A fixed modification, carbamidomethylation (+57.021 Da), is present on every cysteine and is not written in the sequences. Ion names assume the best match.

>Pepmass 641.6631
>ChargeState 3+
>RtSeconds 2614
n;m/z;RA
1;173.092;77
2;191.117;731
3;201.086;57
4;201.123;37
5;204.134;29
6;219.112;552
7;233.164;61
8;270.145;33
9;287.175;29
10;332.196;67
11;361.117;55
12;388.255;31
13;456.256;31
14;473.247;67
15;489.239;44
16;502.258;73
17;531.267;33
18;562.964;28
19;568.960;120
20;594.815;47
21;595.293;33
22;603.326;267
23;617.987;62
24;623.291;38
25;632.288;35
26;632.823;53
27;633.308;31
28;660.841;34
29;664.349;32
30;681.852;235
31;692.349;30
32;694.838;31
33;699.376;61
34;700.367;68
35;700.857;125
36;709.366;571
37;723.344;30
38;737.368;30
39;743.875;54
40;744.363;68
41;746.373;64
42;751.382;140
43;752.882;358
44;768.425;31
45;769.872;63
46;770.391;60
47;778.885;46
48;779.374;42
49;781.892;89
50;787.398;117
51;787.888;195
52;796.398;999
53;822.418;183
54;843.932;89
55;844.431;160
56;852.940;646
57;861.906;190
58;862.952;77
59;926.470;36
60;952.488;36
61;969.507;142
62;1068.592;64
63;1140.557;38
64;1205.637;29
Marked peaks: 204.134 = y_2, 489.239 = y_5, 699.376 = y_7, 1068.592 = y_10, 1205.637 = y_11, 603.326 = y_11²⁺, 660.841 = y_12²⁺, 709.366 = y_13²⁺, 752.882 = y_14²⁺, 796.398 = y_15²⁺, 531.267 = y_15³⁺, 852.940 = y_16²⁺, 568.960 = y_16³⁺, 926.470 = y_17²⁺, 617.987 = y_17³⁺, 219.112 = b_2, 332.196 = b_3, 952.488 = y_9-NH3, 594.815 = y_11-NH3²⁺, 700.367 = y_13-H2O²⁺, 700.857 = y_13-NH3²⁺, 743.875 = y_14-H2O²⁺, 744.363 = y_14-NH3²⁺, 787.398 = y_15-H2O²⁺, 787.888 = y_15-NH3²⁺, 843.932 = y_16-H2O²⁺, 844.431 = y_16-NH3²⁺, 191.117 = a_2, 201.123 = int. LS
Interpretation: AFLSSPDHVNRPINGNGK, probability 0.99
Elemental formula: C83H131N27O26; Monoisotopic mass: 1921.9759 Da; Bonds covered: 11 of 17; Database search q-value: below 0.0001; Observed mass: 1921.967 Da; Order taken from the database: V9-R11, P12-I13, N14-N16, G17-K18

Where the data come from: The sample derives from Cricetulus griseus. Sample details: strain: CHO-K1 (monoclonal antibody producing); material: cells; medium: SFM-II; treatment: temperature shift to 31 °C. Proteins were subjected to digestion with trypsin. How were the spectra acquired? On Orbitrap Eclipse, using HCD.